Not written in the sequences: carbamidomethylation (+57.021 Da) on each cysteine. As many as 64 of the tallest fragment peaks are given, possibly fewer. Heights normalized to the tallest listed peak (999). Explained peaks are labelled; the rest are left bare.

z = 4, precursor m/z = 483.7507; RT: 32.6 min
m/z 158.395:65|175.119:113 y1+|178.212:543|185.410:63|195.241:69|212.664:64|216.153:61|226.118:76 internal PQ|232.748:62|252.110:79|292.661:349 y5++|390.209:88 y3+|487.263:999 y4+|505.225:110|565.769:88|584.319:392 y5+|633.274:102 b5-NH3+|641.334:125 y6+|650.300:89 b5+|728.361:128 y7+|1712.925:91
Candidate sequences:
* QHQQQK(+114.04)ALQSGPPQSR - very likely, 90%
Chemical formula: C79H130N30O27
Backbone bonds with an ion: 7 of 15
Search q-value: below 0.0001
Measured neutral mass: 1930.974 Da
Residues whose order the peaks leave open: Q1-Q5, K6-Q9, Q14-S15

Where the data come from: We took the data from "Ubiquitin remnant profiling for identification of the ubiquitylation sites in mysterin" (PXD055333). The sample comes from Homo sapiens. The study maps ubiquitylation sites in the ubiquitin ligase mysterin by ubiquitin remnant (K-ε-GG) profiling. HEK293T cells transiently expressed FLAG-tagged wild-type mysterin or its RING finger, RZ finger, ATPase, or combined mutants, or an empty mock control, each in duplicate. Sample conditions: strain: HEK293T; material: cells; genotype: mysterin ATPase mutant (K2426A/K2775A) overexpression; extract: K-ε-GG ubiquitin remnant peptide enrichment. Protease for the digest: trypsin. The instrument was Orbitrap Fusion Lumos, and the fragmentation method was HCD.